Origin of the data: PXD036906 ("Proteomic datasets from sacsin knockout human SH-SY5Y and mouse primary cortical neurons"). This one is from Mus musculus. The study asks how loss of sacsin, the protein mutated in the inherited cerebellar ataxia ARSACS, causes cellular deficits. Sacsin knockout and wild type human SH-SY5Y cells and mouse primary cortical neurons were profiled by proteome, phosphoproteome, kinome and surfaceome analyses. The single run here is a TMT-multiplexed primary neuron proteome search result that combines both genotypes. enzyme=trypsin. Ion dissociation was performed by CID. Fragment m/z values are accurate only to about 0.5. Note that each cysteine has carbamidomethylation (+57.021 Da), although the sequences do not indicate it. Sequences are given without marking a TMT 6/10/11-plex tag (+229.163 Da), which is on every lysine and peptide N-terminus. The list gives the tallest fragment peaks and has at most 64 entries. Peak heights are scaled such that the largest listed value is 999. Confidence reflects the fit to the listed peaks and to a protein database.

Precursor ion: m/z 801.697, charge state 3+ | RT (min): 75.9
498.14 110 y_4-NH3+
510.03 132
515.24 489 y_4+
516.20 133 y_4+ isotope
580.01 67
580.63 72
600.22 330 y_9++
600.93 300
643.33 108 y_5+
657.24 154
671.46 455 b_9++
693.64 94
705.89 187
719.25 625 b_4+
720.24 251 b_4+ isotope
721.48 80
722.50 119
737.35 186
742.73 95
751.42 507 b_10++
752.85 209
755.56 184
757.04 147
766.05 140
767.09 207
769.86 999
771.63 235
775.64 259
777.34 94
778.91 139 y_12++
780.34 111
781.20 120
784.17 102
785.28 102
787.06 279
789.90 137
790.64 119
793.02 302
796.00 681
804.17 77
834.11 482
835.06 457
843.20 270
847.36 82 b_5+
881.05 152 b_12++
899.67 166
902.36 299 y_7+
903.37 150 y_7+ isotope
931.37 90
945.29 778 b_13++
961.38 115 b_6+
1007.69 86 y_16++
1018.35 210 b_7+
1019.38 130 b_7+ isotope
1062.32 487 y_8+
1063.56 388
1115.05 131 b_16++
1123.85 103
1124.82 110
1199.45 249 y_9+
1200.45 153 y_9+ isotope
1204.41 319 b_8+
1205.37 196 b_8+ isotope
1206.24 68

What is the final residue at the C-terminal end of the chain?
Residue: arginine (R).

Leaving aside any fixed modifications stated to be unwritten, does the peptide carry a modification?
No.

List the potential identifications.
CTLDQNGWHCVCQPGWR [99%]

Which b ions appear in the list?
b4, b5, b6, b7, b8, b9, b10, b12, b13 and b16.

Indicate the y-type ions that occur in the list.
y4, y5, y7, y8, y9, y12 and y16.